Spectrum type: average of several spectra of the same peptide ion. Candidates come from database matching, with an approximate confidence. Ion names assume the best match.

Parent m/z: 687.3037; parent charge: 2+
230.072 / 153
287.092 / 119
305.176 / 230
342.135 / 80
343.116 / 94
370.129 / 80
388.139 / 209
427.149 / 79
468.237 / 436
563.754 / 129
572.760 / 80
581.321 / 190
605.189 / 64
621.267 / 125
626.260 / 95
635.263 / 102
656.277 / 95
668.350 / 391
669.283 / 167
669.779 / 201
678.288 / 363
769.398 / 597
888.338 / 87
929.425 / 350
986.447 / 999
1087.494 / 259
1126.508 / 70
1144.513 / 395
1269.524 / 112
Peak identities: 305.18 y3 +GTK, 468.24 y4 +Y, 581.32 y5 +I, 668.35 y6 +S, 769.40 y7 +T, 929.43 y8 +C[Carbamidomethyl], 986.45 y9 +G, 1087.49 y10 +T, 1144.51 y11 +G, 572.76 y11^2, 230.07 b2 +ND, 287.09 b3 +G, 388.14 b4 +T, 605.19 b6 +GC[Carbamidomethyl], 1126.51 y11-H2O, 563.75 y11-H2O^2, 621.27 y12-H2O^2, 370.13 b4-H2O, 427.15 b5-H2O, 888.34 b9-H2O, 678.29 precursor-H2O^2
Suggested sequence: NDGTGC[Carbamidomethyl]TSIYGTK
Match confidence: near certain, 99%
Elemental formula: C55H88N16O23S; Monoisotopic mass: 1372.5929 Da; Share of listed intensity explained: 85%; Cleavages seen: 9 of 12; Order not shown by the fragments: N1-D2, G11-K13

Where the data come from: Species sampled: Zea mays. Tandem mass spectra were obtained by CID.